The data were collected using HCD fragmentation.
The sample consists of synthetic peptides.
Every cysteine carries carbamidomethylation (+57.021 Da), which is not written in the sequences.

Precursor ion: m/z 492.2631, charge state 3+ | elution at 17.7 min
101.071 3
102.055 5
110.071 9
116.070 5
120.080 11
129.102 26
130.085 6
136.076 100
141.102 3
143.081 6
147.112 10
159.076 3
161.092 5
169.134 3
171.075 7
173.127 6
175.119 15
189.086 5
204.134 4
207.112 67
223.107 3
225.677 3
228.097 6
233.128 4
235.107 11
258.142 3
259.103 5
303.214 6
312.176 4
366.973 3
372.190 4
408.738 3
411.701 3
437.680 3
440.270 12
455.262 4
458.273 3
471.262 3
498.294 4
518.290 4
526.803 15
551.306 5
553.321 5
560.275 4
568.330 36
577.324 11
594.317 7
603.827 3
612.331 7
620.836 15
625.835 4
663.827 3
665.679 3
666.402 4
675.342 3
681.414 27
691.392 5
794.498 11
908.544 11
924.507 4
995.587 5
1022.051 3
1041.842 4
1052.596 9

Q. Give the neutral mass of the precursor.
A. A neutral mass of 1473.767 Da follows from (m/z − 1.00728) × 3.

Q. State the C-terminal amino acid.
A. Lysine [K].

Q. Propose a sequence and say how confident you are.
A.
1. AYSTGSNLIQHRK - 99%

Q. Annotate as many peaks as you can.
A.
* 147.11 = y1 +K
* 303.21 = y2 +R
* 440.27 = y3 +H
* 568.33 = y4 +Q
* 681.41 = y5 +I
* 794.50 = y6 +L
* 908.54 = y7 +N
* 498.29 = y8++ +S
* 1052.60 = y9 +G
* 526.80 = y9++
* 577.32 = y10++ +T
* 620.84 = y11++ +S
* 235.11 = b2 +AY
* 129.10 = y1-H2O
* 130.09 = y1-NH3
* 551.31 = y4-NH3
* 518.29 = y9-NH3++
* 612.33 = y11-NH3++
* 207.11 = a2
* 159.08 = internal-TG
* 161.09 = internal-ST-CO
* 171.08 = internal-ST-H2O
* 189.09 = internal-ST
* 259.10 = internal-GSN
* 372.19 = internal-GSNL
* 101.07 = immonium Q
* 110.07 = immonium H
* 136.08 = immonium Y

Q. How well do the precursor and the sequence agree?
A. By calculation the m/z is 492.2636, which means an error of -0.9 ppm.

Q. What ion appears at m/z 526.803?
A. m/z 526.803 is identified as y9++, representing the last 9 residues (GSNLIQHRK), charge 2+.

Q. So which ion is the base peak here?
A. The peak at m/z 136.076 is immonium Y: the immonium ion of tyrosine.